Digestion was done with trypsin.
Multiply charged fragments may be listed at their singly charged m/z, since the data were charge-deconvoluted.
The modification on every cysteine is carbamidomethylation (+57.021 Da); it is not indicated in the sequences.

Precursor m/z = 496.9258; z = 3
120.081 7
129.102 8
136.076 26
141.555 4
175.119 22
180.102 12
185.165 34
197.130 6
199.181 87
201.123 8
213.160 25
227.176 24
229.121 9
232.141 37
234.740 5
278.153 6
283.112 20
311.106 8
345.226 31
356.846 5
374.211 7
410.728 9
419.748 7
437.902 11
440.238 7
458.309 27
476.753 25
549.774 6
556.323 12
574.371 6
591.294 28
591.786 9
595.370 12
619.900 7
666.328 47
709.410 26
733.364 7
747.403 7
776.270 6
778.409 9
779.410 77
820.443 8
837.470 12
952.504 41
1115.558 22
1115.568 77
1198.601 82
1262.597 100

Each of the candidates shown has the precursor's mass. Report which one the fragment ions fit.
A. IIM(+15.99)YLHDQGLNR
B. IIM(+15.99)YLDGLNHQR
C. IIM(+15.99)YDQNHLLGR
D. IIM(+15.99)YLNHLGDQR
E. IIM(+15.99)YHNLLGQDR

C: IIM(+15.99)YDQNHLLGR. Count the b and y ions that match: 7 for A, 8 for B, 13 for C, 7 for D and 7 for E.

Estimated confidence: 99%
Peak annotations:
* 136.076 = immonium Y
* 175.119 = y1
* 199.181 = a2
* 227.176 = b2
* 232.141 = y2
* 283.112 = int M(+15.99)Y-CO
* 311.106 = int M(+15.99)Y
* 345.226 = y3
* 374.211 = b3
* 410.728 = y7-NH3^2+
* 458.309 = y4
* 476.753 = y8^2+
* 549.774 = y9-NH3^2+
* 595.370 = y5
* 709.410 = y6
* 820.443 = y7-NH3
* 837.470 = y7
* 952.504 = y8
* 1115.558 = y9
* 1198.601 = y10-CH4SO
* 1262.597 = y10